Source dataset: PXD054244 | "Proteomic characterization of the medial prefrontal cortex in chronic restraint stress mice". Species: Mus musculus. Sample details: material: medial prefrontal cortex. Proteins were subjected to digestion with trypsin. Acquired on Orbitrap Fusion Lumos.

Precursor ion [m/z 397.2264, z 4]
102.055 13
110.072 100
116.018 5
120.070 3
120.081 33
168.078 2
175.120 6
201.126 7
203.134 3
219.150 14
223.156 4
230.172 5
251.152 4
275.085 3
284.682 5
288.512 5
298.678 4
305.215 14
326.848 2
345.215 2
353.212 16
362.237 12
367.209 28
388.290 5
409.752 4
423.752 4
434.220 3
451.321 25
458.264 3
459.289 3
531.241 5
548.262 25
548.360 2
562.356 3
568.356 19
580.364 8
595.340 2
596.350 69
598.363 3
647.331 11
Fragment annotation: 110.072 -> imm(H); 596.350 -> b3+; 367.209 -> b4++; 451.321 -> y1+; 568.356 -> a3+; 305.215 -> intact tag; 102.055 -> imm(E); 362.237 -> b1+; 580.364 -> y2+; 223.156 -> HL-CO internal; 423.752 -> b5++; 298.678 -> b3++; 251.152 -> HL internal; 562.356 -> y2-H2O+; 459.289 -> b2+
Best match: (tmtpro)-GPHHLC(cam)EK(tmtpro)
Confidence: secure, 99%
Modified residues: a TMTpro tag on the N-terminus, carbamidomethylation on C6 and a TMTpro tag on K8; Monoisotopic mass: 1584.8692 Da; Explained intensity: 64%; Bond coverage: 7 of 7; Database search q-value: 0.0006; From protein: Nesprin-1 (Syne1, Q6ZWR6); Residues: 1069-1076; Residues whose order the peaks leave open: none